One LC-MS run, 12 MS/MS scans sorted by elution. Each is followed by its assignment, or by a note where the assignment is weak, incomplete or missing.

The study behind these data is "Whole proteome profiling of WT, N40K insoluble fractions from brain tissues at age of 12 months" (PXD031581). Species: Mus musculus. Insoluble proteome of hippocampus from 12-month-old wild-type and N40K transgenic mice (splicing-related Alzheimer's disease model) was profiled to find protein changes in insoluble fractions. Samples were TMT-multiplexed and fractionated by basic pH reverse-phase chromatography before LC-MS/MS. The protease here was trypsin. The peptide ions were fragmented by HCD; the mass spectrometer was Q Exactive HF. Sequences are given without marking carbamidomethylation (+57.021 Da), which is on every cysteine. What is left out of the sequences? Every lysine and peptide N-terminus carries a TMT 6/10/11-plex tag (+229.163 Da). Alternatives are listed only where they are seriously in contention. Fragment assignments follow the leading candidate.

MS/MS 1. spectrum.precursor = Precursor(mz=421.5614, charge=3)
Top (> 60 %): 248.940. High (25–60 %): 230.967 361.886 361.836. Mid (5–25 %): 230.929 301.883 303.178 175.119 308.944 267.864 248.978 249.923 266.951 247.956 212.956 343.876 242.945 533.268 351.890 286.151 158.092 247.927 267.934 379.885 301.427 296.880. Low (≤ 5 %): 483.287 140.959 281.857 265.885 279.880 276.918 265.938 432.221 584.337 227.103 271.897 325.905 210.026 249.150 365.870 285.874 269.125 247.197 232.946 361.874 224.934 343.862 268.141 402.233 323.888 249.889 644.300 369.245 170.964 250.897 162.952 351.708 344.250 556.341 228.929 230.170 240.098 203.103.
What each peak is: 175.119 (y1 +R); 303.178 (y2 +Q); 432.221 (y3 +E); 533.268 (y4 +T); 158.092 (y1-NH3); 286.151 (y2-NH3); 644.300 (y5-H2O); 483.287 (b2-NH3); 584.337 (b3-NH3); 230.170 (whole tag)
Candidate peptides:
#1 RNTETEQR | 0.90
Measured neutral mass: 1261.662 Da

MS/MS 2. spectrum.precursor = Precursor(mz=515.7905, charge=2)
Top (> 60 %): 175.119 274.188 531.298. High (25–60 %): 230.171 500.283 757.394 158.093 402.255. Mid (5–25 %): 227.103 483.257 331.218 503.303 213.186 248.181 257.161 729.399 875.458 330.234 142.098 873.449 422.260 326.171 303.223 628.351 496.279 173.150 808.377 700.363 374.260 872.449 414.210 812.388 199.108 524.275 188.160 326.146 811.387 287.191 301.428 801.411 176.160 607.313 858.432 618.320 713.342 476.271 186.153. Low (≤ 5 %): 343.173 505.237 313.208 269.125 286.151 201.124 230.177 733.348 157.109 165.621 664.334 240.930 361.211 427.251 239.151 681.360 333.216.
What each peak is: 175.119 (y1 +R); 274.188 (y2 +V); 500.283 (y4 +PE); 700.363 (y6 +AE); 331.218 (b1 +T); 402.255 (b2 +A); 531.298 (b3 +E); 628.351 (b4 +P); 757.394 (b5 +E); 157.109 (y1-H2O); 158.093 (y1-NH3); 257.161 (y2-NH3); 483.257 (y4-NH3); 303.223 (a1); 374.260 (a2); 503.303 (a3); 729.399 (a5); 199.108 (EP-CO internal); 227.103 (EP internal); 326.171 (PEV internal); 230.171 (whole tag)
Candidate peptides:
#1 TAEPEVR | 0.99
Measured neutral mass: 1029.566 Da

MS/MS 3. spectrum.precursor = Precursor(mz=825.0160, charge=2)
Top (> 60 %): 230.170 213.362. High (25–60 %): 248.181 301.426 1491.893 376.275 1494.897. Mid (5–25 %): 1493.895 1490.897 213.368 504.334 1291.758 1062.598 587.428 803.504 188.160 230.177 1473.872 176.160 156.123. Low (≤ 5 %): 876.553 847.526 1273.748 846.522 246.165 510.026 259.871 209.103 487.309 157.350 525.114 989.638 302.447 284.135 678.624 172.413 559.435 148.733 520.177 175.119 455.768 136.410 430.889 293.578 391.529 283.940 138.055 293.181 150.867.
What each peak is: 376.275 (y1 +K); 504.334 (y2 +Q); 846.522 (y5 +TLQ); 1062.598 (y7 +SE); 587.428 (b1 +K); 803.504 (b3 +SE); 1273.748 (b7); 487.309 (y2-NH3); 559.435 (a1); 230.170 (whole tag); 847.526 (y5 isotope)
Candidate peptides:
#1 KSETLQQK | 0.90
Measured neutral mass: 1648.017 Da

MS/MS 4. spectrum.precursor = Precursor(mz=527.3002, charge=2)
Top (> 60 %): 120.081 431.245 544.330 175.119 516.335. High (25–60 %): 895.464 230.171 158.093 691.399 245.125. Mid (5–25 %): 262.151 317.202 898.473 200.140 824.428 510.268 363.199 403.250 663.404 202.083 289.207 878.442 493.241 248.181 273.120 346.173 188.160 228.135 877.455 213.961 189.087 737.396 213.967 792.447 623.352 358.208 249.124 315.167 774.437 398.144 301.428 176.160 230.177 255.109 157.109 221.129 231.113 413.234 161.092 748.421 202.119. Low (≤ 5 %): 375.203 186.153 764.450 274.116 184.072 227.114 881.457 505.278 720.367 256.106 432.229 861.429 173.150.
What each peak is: 175.119 (y1 +R); 262.151 (y2 +S); 363.199 (y3 +T); 510.268 (y4 +F); 623.352 (y5 +L); 737.396 (y6 +N); 317.202 (b1 +S); 431.245 (b2 +N); 544.330 (b3 +L); 691.399 (b4 +F); 792.447 (b5 +T); 157.109 (y1-H2O); 158.093 (y1-NH3); 245.125 (y2-NH3); 346.173 (y3-NH3); 493.241 (y4-NH3); 720.367 (y6-NH3); 413.234 (b2-H2O); 774.437 (b5-H2O); 289.207 (a1); 403.250 (a2); 516.335 (a3); 663.404 (a4); 764.450 (a5); 161.092 (TS-CO internal); 189.087 (TS internal); 200.140 (NL-CO internal); 221.129 (FT-CO internal); 228.135 (NL internal); 231.113 (FT-H2O internal); 249.124 (FT internal); 375.203 (NLF internal); 120.081 (immonium F); 230.171 (whole tag)
Candidate peptides:
#1 SNLFTSR | 0.70
#2 SNIFTSR | 0.25
Measured neutral mass: 1052.586 Da

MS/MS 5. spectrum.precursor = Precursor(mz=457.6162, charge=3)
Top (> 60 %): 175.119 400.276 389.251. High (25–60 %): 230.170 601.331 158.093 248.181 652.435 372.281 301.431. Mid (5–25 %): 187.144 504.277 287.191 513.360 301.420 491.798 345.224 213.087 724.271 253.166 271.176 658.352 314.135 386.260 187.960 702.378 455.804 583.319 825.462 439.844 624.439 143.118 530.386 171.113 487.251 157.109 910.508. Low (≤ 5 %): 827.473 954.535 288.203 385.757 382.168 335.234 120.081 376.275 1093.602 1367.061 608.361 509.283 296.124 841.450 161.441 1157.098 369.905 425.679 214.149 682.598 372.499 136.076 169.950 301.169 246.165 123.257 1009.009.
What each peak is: 175.119 (y1 +R); 288.203 (y2 +I); 389.251 (y3 +T); 504.277 (y4 +D); 601.331 (y5 +P); 301.169 (y5++); 702.378 (y6 +T); 287.191 (b1 +G); 400.276 (b2 +I); 513.360 (b3 +L); 335.234 (b4++ +R); 385.757 (b5++ +T); 491.798 (b7++ +PD); 157.109 (y1-H2O); 158.093 (y1-NH3); 271.176 (y2-NH3); 487.251 (y4-NH3); 583.319 (y5-H2O); 841.450 (y7-NH3); 954.535 (y8-NH3); 652.435 (b4-NH3); 372.281 (a2); 213.087 (PD internal); 296.124 (TPD-H2O internal); 314.135 (TPD internal); 230.170 (whole tag)
Candidate peptides:
#1 GILRTPDTIR | 0.99
Measured neutral mass: 1369.827 Da

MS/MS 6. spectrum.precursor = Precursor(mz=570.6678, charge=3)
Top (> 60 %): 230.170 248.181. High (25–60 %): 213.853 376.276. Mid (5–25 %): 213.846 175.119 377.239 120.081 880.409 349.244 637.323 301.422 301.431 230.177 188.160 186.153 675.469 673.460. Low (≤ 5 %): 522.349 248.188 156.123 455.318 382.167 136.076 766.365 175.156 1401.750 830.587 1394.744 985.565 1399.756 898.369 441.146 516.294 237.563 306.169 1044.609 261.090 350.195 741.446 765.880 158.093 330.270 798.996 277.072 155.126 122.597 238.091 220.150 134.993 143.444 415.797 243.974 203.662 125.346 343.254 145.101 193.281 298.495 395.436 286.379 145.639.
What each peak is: 376.276 (y1 +K); 830.587 (y3 +PK); 415.797 (y3++); 377.239 (b1 +F); 637.323 (b3 +ME); 766.365 (b4 +E); 880.409 (b5 +N); 349.244 (a1); 120.081 (immonium F); 230.170 (whole tag)
Candidate peptides:
#1 FMEENPKK | 0.95
Measured neutral mass: 1708.982 Da

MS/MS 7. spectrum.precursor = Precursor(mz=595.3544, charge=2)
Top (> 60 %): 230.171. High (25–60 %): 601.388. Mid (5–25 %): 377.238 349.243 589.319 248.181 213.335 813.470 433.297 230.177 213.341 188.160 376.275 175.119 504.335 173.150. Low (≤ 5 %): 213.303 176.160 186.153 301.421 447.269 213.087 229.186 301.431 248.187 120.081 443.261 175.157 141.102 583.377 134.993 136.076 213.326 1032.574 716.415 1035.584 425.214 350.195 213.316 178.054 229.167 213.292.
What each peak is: 376.275 (y1 +K); 433.297 (y2 +G); 504.335 (y3 +A); 601.388 (y4 +P); 716.415 (y5 +D); 813.470 (y6 +P); 377.238 (b1 +F); 589.319 (b3 +PD); 583.377 (y4-H2O); 350.195 (y5-NH3++); 349.243 (a1); 213.087 (PD internal); 120.081 (immonium F); 230.171 (whole tag)
Candidate peptides:
#1 FPDPAGK | 0.99
Measured neutral mass: 1188.694 Da

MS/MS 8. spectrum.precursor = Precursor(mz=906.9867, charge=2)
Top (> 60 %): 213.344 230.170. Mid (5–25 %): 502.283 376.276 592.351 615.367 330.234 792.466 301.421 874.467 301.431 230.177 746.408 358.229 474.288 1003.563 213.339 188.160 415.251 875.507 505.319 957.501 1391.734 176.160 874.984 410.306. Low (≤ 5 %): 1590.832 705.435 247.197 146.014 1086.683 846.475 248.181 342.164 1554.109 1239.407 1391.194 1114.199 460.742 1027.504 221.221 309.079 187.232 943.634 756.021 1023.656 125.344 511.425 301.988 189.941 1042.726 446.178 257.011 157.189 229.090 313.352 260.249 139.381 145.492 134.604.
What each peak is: 376.276 (y1 +K); 505.319 (y2 +E); 592.351 (y3 +S); 705.435 (y4 +L); 792.466 (y5 +S); 358.229 (b1 +Q); 415.251 (b2 +G); 502.283 (b3 +S); 615.367 (b4 +L); 746.408 (b5 +M); 874.467 (b6 +Q); 875.507 (y6-CH4SO); 1003.563 (y7-CH4SO); 1391.734 (y11-CH4SO); 957.501 (b7-CH4SO); 330.234 (a1); 474.288 (a3); 846.475 (a6); 874.984 (precursor-CH4SO++); 230.170 (whole tag)
Candidate peptides:
#1 QGSLMQM(ox)SLSEK | 0.99
Measured neutral mass: 1811.959 Da

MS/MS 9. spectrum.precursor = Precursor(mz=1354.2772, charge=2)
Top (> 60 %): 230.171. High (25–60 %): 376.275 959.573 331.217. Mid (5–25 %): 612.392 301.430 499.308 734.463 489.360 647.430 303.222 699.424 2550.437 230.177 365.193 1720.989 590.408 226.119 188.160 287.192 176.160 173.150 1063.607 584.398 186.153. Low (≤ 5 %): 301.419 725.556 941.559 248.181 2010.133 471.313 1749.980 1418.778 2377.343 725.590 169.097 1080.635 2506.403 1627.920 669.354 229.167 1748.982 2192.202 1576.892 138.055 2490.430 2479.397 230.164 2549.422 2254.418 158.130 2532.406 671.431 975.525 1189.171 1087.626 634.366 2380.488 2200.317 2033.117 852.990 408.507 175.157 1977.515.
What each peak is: 376.275 (y1 +K); 489.360 (y2 +L); 590.408 (y3 +T); 647.430 (y4 +G); 734.463 (y5 +S); 959.573 (y7 +PQ); 1087.626 (y8 +Q); 1627.920 (y13); 2377.343 (y20); 1189.171 (y20++); 331.217 (b1 +T); 499.308 (b3 +PA); 612.392 (b4 +L); 699.424 (b5 +S); 1080.635 (b8 +PQR); 1748.982 (b14); 941.559 (y7-H2O); 1063.607 (b8-NH3); 303.222 (a1); 471.313 (a3); 584.398 (a4); 671.431 (a5); 1720.989 (a14); 169.097 (PA internal); 226.119 (PQ internal); 669.354 (PLTTQQ internal); 230.171 (whole tag); 1749.980 (b14 isotope)
Candidate peptides:
#1 TPALSPQRPLTTQQPQSGTLK | 0.99
Measured neutral mass: 2706.540 Da

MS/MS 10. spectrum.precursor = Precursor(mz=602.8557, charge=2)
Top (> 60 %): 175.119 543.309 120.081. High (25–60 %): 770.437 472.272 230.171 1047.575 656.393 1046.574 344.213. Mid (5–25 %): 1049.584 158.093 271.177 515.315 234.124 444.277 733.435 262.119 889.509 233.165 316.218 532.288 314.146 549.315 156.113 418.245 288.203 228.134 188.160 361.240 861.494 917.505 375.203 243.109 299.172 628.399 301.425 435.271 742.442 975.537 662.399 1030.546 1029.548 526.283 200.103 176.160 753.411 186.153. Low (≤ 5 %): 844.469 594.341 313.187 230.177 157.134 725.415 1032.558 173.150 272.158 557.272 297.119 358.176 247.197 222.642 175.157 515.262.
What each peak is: 175.119 (y1 +R); 288.203 (y2 +L); 435.271 (y3 +F); 549.315 (y4 +N); 662.399 (y5 +I); 733.435 (y6 +A); 861.494 (y7 +Q); 344.213 (b1 +N); 472.272 (b2 +Q); 543.309 (b3 +A); 656.393 (b4 +I); 770.437 (b5 +N); 917.505 (b6 +F); 158.093 (y1-NH3); 271.177 (y2-NH3); 418.245 (y3-NH3); 532.288 (y4-NH3); 844.469 (y7-NH3); 526.283 (b3-NH3); 753.411 (b5-NH3); 316.218 (a1); 444.277 (a2); 515.315 (a3); 628.399 (a4); 742.442 (a5); 889.509 (a6); 594.341 (precursor-NH3++); 200.103 (QA internal); 228.134 (IN internal); 234.124 (NF-CO internal); 262.119 (NF internal); 299.172 (AIN internal); 313.187 (QAI internal); 375.203 (INF internal); 120.081 (immonium F); 230.171 (whole tag)
Candidate peptides:
#1 NQAINFLR | 0.99
Measured neutral mass: 1203.697 Da

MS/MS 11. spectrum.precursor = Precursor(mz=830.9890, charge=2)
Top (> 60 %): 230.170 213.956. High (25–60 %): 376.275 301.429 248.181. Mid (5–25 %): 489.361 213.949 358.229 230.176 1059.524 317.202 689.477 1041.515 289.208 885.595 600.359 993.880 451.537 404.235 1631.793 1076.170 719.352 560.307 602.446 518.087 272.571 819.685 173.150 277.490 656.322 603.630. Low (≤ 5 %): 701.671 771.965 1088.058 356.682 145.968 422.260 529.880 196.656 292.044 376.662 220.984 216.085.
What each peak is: 376.275 (y1 +K); 489.361 (y2 +L); 602.446 (y3 +I); 689.477 (y4 +S); 885.595 (y6 +PV); 317.202 (b1 +S); 404.235 (b2 +S); 719.352 (b5 +SNN); 1059.524 (b9); 1041.515 (b9-H2O); 289.208 (a1); 230.170 (whole tag)
Candidate peptides:
#1 SSSNNGPVSILK | 0.99
Measured neutral mass: 1659.963 Da

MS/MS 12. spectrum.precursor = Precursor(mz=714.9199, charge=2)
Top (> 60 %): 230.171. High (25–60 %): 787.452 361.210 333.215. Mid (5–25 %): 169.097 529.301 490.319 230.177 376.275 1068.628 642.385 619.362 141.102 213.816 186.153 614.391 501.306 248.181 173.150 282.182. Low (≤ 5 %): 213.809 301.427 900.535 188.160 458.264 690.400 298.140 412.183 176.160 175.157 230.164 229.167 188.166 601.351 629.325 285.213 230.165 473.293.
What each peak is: 376.275 (y1 +K); 490.319 (y2 +N); 619.362 (y3 +E); 690.400 (y4 +A); 787.452 (y5 +P); 900.535 (y6 +L); 1068.628 (y8 +PA); 361.210 (b1 +M); 458.264 (b2 +P); 529.301 (b3 +A); 642.385 (b4 +L); 473.293 (y2-NH3); 601.351 (y3-H2O); 333.215 (a1); 501.306 (a3); 614.391 (a4); 141.102 (PA-CO internal); 169.097 (PA internal); 282.182 (PAL internal); 298.140 (PAE internal); 412.183 (PAEN internal); 230.171 (whole tag)
Candidate peptides:
#1 MPALPAENK | 0.99
Measured neutral mass: 1427.825 Da